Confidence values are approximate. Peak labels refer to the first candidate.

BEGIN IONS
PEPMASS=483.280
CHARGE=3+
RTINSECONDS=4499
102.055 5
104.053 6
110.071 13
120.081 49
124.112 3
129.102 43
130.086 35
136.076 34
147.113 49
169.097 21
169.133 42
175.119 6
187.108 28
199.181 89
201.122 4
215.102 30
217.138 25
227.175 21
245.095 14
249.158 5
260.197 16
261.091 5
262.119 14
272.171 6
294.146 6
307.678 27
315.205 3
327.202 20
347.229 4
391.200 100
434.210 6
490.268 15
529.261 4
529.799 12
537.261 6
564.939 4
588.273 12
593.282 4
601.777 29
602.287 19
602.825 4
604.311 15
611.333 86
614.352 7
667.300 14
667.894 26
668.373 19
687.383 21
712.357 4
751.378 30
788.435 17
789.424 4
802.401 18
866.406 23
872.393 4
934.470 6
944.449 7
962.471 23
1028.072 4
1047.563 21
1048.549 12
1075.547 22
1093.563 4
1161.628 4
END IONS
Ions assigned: {"y1": 147.113, "y2": 260.197, "y3": 347.229, "y10++": 529.799, "y11++": 611.333, "b2": 227.175, "y1-H2O": 129.102, "y1-NH3": 130.086, "y11-NH3++": 602.825, "a2": 199.181, "int(LYN)": 391.200, "int(PGTVSS)": 529.261, "Imm-Y": 136.076}
Suggested sequence: LLYNRPGTVSSLK
Confidence: medium
Observed mass: 1446.818 Da

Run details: Organism of origin: Homo sapiens. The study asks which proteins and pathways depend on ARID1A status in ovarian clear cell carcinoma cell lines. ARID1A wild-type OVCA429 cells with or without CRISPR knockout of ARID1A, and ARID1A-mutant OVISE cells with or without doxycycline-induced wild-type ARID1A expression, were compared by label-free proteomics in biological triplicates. Conditions of this sample: strain: OVISE; material: cultured cells; genotype: ARID1A mutant with tet-inducible wild-type ARID1A; treatment: vehicle (DMSO); time: 96 h; medium: RPMI 1640 with 10% fetal calf serum. MS2 fragmentation method: HCD.